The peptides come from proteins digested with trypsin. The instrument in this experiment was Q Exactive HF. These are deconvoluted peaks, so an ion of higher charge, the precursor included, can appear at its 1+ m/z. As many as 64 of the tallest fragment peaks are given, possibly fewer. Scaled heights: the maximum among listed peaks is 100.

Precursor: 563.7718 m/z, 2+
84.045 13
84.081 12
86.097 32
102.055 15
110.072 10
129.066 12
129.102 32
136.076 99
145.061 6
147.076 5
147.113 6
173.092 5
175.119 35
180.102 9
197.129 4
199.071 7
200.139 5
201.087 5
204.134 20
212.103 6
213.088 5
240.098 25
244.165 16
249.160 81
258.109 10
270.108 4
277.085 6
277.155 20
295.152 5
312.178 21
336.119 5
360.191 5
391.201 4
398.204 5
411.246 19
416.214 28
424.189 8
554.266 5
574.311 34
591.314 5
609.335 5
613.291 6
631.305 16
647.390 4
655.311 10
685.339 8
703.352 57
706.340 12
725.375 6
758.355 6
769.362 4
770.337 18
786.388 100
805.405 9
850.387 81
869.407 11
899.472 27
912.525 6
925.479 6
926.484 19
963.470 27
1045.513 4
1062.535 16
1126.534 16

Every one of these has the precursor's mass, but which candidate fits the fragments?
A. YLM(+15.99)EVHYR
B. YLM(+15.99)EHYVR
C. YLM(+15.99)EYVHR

The peptide is YLM(+15.99)EYVHR (C).

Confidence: confident
Assigned peaks:
mz,ion
786.388,y6-CH4SO
136.076,immonium Y
249.160,a2
850.387,y6
703.352,y5
175.119,y1
574.311,y4
86.097,immonium L/I
899.472,y7-CH4SO
963.470,y7
312.178,y2
277.155,b2
411.246,y3
1126.534,precursor
102.055,immonium E
84.045,immonium E-H2O
110.072,immonium H
424.189,b3
685.339,y5-H2O
277.085,internal-M(+15.99)E
360.191,b3-CH4SO
295.152,y2-NH3